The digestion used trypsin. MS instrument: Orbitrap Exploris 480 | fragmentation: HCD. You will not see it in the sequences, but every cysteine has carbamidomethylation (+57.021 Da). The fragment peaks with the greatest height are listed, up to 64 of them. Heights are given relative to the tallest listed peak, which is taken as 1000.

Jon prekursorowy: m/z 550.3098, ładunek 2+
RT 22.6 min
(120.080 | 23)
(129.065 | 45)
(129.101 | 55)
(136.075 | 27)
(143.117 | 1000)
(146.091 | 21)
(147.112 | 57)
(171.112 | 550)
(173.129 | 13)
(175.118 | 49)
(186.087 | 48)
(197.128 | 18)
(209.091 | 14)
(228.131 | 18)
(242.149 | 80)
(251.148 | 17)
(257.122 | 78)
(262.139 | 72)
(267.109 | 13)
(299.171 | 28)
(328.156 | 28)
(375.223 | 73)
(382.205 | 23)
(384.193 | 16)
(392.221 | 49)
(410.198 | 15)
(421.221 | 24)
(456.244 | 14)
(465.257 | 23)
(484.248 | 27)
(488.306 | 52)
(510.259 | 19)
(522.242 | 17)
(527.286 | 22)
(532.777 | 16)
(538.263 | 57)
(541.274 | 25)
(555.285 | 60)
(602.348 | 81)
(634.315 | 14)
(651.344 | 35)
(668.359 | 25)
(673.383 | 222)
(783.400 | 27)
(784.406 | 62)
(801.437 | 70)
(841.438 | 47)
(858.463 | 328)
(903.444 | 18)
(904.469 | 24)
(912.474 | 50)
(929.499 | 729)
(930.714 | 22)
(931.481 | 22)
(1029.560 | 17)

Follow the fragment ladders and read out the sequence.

A precursor at m/z 550.3098 with charge 2+ means a neutral mass of 1098.605 Da.

With water plus a proton (19.018) as the starting point, the y ladder from the C-terminus reads:
y1 147.112: +128.094 = K
y2 262.139: +115.027 = D
y3 375.223: +113.084 = L/I
y4 488.306: +113.083 = L/I
y5 602.348: +114.042 = N
y6 673.383: +71.035 = A
y7 801.437: +128.054 = Q
y8 858.463: +57.026 = G
y9 929.499: +71.036 = A
Gap from the last y ion to MH+: 170.11 = a gap that fits A + V, or G + L/I (order open)

The b-ion series, read from the N-terminus, with a start of 1.007 (one proton):
b2 171.112: +170.105 = a gap that fits A + V, or G + L/I (order open)
b3 242.149: +71.037 = A
b4 299.171: +57.022 = G

Result: [170.105 Da]AGQANLLDK, incomplete where a mass is shown. Each L may be isoleucine.

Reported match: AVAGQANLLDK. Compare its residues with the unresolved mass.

170.105: AV, 170.106 by calculation
Its calculated mass is 1098.603 Da, and the precursor gives 1098.605.

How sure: 99%
Peak identities:
ion	m/z
internal-AG	129.065
y(1)-H2O	129.101
a(2)	143.117
y(1)	147.112
b(2)	171.112
internal-GQ	186.087
internal-NL	228.131
b(3)	242.149
internal-AGQ	257.122
y(2)	262.139
b(4)	299.171
y(3)	375.223
y(7)-H2O++	392.221
b(5)-NH3	410.198
y(8)-NH3++	421.221
y(9)-H2O++	456.244
y(9)++	465.257
y(4)	488.306
y(5)	602.348
y(6)	673.383
y(7)	801.437
y(8)-NH3	841.438
y(8)	858.463
y(9)-NH3	912.474
y(9)	929.499